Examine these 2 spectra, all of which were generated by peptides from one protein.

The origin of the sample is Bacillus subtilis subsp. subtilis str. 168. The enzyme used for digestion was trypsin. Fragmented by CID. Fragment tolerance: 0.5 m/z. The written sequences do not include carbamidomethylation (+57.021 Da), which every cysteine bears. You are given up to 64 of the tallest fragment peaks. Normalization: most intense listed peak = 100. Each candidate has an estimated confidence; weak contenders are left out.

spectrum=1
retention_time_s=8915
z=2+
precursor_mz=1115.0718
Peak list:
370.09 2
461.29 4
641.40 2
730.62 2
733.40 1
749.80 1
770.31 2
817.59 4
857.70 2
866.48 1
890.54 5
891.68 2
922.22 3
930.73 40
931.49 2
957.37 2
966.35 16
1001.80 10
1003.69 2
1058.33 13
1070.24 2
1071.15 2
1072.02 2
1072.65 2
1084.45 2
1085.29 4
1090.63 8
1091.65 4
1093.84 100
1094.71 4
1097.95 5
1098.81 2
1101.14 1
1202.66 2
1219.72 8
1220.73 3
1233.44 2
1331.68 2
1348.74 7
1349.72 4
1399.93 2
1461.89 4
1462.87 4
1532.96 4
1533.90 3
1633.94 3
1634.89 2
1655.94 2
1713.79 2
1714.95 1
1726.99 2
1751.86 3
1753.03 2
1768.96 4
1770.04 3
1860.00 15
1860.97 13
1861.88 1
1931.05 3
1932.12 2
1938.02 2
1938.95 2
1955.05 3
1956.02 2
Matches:
- [Carbamyl]-ALAAPETALEESLCRIWQK | 0.85
Explained peaks: 461.29 y3; 730.62 y5; 817.59 y13(2+); 890.54 y6; 891.68 y6 iso1; 930.73 y15(2+); 966.35 y16(2+); 1001.80 y17(2+); 1003.69 y7; 1058.33 y18(2+); 1090.63 y8; 1091.65 y8 iso1; 1219.72 y9; 1220.73 y9 iso1; 1348.74 y10; 1349.72 y10 iso1; 1461.89 y11; 1462.87 y11 iso1; 1532.96 y12; 1533.90 y12 iso1; 1633.94 y13; 1634.89 y13 iso1; 1655.94 b15; 1751.86 b16-NH3; 1753.03 b16-NH3 iso1; 1768.96 b16; 1770.04 b16 iso1; 1860.00 y15; 1860.97 y15 iso1; 1931.05 y16; 1932.12 y16 iso1; 1938.02 b17-NH3; 1938.95 b17-NH3 iso1; 1955.05 b17; 1956.02 b17 iso1

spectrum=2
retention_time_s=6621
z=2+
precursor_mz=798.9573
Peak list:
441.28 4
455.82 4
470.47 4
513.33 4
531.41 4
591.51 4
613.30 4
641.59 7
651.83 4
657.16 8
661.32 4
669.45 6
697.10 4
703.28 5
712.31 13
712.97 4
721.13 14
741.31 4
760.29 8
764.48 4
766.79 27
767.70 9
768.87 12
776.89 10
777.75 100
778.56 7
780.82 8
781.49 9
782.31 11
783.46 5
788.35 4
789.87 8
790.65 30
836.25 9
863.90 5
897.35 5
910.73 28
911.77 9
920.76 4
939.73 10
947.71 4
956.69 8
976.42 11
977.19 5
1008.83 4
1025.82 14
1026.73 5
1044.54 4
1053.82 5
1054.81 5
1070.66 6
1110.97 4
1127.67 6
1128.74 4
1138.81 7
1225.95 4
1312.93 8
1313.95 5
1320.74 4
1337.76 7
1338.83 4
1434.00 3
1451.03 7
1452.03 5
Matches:
- [Carbamyl]-LQSSLDLRNGPLLK | 0.90
Explained peaks: 441.28 b4-H2O; 470.47 y4; 641.59 y6; 657.16 y12(2+); 669.45 b6-H2O; 721.13 y13(2+); 789.87 prec-H2O(2+); 910.73 y8; 911.77 y8 iso1; 939.73 b8-NH3; 956.69 b8; 1008.83 y9-NH3; 1025.82 y9; 1026.73 y9 iso1; 1070.66 b9; 1127.67 b10; 1128.74 b10 iso1; 1138.81 y10; 1225.95 y11; 1312.93 y12; 1313.95 y12 iso1; 1320.74 b12-NH3; 1337.76 b12; 1338.83 b12 iso1; 1434.00 b13-NH3; 1451.03 b13; 1452.03 b13 iso1

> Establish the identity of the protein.
Surfactin synthase subunit 2 (srfAB, Q04747).